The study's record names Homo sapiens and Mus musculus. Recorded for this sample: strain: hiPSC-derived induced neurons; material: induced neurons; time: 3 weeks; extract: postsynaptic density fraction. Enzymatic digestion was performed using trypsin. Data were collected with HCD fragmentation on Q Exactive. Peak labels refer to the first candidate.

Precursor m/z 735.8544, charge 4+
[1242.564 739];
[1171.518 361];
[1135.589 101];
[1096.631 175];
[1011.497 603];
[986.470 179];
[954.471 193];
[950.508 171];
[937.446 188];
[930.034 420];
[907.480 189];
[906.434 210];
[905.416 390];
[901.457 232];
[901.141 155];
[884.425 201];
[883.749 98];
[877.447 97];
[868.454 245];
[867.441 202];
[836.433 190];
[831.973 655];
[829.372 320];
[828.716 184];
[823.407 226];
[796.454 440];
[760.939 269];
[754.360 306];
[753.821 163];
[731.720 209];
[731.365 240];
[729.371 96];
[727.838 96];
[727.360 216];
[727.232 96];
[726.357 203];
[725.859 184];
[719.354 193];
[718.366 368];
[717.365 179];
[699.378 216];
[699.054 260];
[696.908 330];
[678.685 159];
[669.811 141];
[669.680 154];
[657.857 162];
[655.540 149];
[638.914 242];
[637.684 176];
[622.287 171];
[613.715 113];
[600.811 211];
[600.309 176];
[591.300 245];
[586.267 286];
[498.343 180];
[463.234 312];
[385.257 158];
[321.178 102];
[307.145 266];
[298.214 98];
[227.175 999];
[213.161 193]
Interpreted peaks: -
Top candidate: none found